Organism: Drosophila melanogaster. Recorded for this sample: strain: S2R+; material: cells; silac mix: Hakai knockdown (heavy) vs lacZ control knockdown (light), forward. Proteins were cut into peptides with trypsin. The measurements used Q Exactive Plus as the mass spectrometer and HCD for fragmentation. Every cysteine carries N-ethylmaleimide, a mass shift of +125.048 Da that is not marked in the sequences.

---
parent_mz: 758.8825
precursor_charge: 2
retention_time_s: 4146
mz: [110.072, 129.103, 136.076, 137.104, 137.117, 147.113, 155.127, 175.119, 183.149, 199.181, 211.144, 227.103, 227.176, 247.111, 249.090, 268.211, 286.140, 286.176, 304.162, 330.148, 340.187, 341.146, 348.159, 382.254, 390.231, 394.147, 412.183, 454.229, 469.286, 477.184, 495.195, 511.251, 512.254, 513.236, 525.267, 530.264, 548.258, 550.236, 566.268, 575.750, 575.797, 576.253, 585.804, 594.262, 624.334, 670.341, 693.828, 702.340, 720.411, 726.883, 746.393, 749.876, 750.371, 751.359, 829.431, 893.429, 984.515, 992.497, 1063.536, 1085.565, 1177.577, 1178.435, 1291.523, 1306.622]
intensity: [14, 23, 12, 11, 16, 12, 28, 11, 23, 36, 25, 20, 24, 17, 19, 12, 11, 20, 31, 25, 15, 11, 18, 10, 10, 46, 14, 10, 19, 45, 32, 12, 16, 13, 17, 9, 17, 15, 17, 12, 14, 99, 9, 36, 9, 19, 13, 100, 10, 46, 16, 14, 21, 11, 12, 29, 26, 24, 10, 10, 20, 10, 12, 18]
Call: LPENAVM[Oxidation]NYSNLK[Label:13C(6)15N(2)] (prob. 99%)
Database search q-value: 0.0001 | Stretches of unproven order: N8-Y9
Identified fragments: {"155.127": "y1 +K[Label:13C(6)15N(2)]", "268.211": "y2 +L", "382.254": "y3 +N", "469.286": "y4 +S", "746.393": "y6 +NY", "893.429": "y7 +M[Oxidation]", "992.497": "y8 +V", "1063.536": "y9 +A", "1177.577": "y10 +N", "1306.622": "y11 +E", "702.340": "y12^2 +P", "211.144": "b2 +LP", "340.187": "b3 +E", "454.229": "b4 +N", "525.267": "b5 +A", "624.334": "b6 +V", "137.117": "y1-18", "829.431": "y7-64", "670.341": "y12-64^2", "693.828": "y12-17^2", "183.149": "a2", "726.883": "prec-64^2", "749.876": "prec-18^2", "750.371": "prec-17^2", "341.146": "internal PEN", "412.183": "internal PENA", "511.251": "internal PENAV", "136.076": "immonium Y"}